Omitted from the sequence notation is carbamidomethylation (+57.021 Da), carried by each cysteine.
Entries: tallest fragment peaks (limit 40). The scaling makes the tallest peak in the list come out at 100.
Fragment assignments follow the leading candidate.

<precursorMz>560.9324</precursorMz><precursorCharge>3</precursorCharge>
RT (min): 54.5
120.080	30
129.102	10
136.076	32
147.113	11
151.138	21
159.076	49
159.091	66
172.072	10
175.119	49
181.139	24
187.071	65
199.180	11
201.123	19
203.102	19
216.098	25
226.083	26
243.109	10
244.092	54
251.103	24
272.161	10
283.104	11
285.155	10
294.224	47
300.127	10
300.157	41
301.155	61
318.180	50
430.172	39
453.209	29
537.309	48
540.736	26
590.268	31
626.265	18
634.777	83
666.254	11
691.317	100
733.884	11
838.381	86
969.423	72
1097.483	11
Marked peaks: 175.12 y1, 453.21 y3, 590.27 y4, 691.32 y5, 838.38 y6, 969.42 y7, 1097.48 y8, 634.78 y10++, 187.07 b2, 300.16 b3, 540.74 y8-NH3++, 626.27 y10-NH3++, 159.08 a2, 272.16 a3, 172.07 int GN, 243.11 int NQ, 285.16 int LGN, 120.08 F immonium, 136.08 Y immonium
Ranking: {"DAILGNQMFTHYDR": "99%"}
Calculated mass: 1679.7726 Da | Error: +1.7 ppm | Bond coverage: 10 of 13 | Organism: Homo sapiens | Residues the ladder does not order: D1-A2, G5-N6, Y12-D13

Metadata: The sample derives from Homo sapiens. Sample details: strain: HCA2-hTert; material: primary fibroblasts; genotype: wild type; treatment: heavy SILAC labeling (13C6 Arg, 13C6 Lys); time: 4 days of labeling; medium: SILAC MEM with 15% dialyzed FBS; setting: confluent quiescent culture; fraction: 4. Fragmentation method: HCD.